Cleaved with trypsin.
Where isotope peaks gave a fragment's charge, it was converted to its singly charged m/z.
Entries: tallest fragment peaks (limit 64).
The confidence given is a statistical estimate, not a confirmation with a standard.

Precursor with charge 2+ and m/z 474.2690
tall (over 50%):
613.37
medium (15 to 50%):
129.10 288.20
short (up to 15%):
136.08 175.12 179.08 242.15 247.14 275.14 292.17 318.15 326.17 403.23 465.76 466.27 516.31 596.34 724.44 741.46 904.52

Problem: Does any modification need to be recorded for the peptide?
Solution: Yes. The peptide carries the following: carbamylation on the N-terminus.

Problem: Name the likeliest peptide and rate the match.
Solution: (carb)-YKPLDLR (high, 85%)

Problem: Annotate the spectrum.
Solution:
- 136.08: imm(Y)
- 175.12: y1+
- 179.08: a1+
- 288.20: y2+
- 318.15: b2-NH3+
- 326.17: PLD internal
- 403.23: y3+
- 465.76: precursor-NH3++
- 516.31: y4+
- 596.34: y5-NH3+
- 613.37: y5+
- 724.44: y6-NH3+
- 741.46: y6+

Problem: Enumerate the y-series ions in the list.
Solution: y1, y2, y3, y4, y5 and y6.

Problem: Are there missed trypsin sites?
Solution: No missed cleavages.

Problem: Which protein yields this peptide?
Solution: Large ribosomal subunit protein uL29 (Q962T0, Spodoptera frugiperda), residues 78 to 84 (not unique: other genes encoding it, 2).

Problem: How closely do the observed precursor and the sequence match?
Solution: -0.2 ppm, based on a calculated m/z of 474.2691.